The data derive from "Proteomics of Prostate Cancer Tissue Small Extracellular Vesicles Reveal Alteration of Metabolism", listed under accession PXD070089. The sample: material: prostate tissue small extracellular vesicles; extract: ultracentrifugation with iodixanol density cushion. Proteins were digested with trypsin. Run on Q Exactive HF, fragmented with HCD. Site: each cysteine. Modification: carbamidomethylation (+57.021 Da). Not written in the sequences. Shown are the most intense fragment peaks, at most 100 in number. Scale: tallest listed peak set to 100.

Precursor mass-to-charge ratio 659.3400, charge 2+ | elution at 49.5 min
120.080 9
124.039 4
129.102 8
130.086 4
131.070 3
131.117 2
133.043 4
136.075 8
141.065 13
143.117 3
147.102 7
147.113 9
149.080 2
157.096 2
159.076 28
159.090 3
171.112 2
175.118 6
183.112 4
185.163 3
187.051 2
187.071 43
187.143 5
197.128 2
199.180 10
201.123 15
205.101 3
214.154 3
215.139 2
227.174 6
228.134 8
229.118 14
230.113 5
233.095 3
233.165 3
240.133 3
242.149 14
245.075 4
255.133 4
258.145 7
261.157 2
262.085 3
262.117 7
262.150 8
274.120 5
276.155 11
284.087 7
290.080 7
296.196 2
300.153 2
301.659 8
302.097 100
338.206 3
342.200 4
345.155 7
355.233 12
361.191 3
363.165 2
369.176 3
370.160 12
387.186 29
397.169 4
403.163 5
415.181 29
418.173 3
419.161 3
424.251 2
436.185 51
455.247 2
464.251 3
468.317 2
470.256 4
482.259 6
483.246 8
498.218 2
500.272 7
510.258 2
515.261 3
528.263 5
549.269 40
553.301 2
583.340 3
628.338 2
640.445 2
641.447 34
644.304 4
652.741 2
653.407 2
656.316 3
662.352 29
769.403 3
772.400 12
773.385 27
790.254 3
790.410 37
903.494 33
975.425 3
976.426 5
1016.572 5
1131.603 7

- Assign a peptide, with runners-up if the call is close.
  GEDLIQILCEK (secure, 99%)

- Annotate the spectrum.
  302.10 is b3, 436.19 is y3, 187.07 is b2, 549.27 is y4, 790.41 is y6, 903.49 is y7, 387.19 is a4, 662.35 is y5, 415.18 is b4, 159.08 is a2, 773.39 is y6-NH3, 201.12 is internal DL-CO, 242.15 is internal IQ, 229.12 is internal DL, 355.23 is internal LIQ, 772.40 is y6-H2O, 276.16 is y2, 199.18 is internal LI-CO, 147.11 is y1, 129.10 is y1-H2O, 500.27 is a5, 290.08 is internal CE, 1131.60 is y9, 258.15 is y2-H2O, 284.09 is b3-H2O, 227.17 is internal LI, 1016.57 is y8, 528.26 is b5, 274.12 is internal LC, 403.16 is internal LCE, 245.08 is internal ED, 342.20 is internal DLI, 470.26 is internal DLIQ, 130.09 is y1-NH3, 133.04 is imm. C(cam), 397.17 is b4-H2O, 418.17 is y3-H2O, 262.09 is internal CE-CO, 515.26 is internal QILC, 214.15 is internal IQ-CO, 656.32 is b6, 419.16 is y3-NH3, 769.40 is b7, 468.32 is internal LIQI, 510.26 is b5-H2O